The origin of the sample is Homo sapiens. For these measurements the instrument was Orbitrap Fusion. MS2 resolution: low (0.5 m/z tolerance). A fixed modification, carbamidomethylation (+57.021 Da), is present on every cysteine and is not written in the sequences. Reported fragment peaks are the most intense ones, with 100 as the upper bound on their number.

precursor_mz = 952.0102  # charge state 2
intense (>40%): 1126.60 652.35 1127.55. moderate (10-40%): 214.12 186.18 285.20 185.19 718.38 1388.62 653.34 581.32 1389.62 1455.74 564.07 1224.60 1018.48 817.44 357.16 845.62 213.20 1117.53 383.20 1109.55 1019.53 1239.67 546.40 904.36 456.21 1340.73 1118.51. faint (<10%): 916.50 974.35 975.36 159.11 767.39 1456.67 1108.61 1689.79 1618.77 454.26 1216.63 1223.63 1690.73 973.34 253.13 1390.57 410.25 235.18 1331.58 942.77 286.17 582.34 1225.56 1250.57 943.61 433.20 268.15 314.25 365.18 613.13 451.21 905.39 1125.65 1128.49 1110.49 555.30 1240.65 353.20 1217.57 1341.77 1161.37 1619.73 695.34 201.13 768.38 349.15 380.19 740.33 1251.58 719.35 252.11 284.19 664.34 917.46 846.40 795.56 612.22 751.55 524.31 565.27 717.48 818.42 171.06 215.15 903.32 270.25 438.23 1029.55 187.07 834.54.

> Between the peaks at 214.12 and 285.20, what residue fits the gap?
Here the gap is 71.08, a match for alanine (A) with its residue mass of 71.04.

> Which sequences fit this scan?
NVAYDTLPIVVHGNGPTK[Label:13C(6)15N(2)] (99%)

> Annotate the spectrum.
353.20 [y3] | 410.25 [y4] | 524.31 [y5] | 581.32 [y6] | 718.38 [y7] | 817.44 [y8] | 916.50 [y9] | 1029.55 [y10] | 1126.60 [y11] | 564.07 [y11²⁺] | 1239.67 [y12] | 1340.73 [y13] | 1455.74 [y14] | 1618.77 [y15] | 1689.79 [y16] | 845.62 [y16²⁺] | 214.12 [b2] | 285.20 [b3] | 664.34 [b6] | 1108.61 [y11-H2O] | 1109.55 [y11-NH3] | 268.15 [b3-NH3] | 186.18 [a2] | 582.34 [y6 13C] | 719.35 [y7 13C] | 818.42 [y8 13C] | 917.46 [y9 13C] | 1110.49 [y11-NH3 13C] | 1127.55 [y11 13C] | 1240.65 [y12 13C] | 1341.77 [y13 13C] | 1456.67 [y14 13C] | 1619.73 [y15 13C] | 1690.73 [y16 13C]

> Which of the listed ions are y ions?
y3, y4, y5, y6, y7, y8, y9, y10, y11, y12, y13, y14, y15 and y16.

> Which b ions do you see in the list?
b2, b3 and b6.

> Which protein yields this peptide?
Multifunctional procollagen lysine hydroxylase and glycosyltransferase LH3 (PLOD3, O60568), residues 242 to 259.

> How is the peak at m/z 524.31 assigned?
At m/z 524.31: y5, corresponding to the last 5 residues (NGPTK), charge 1+.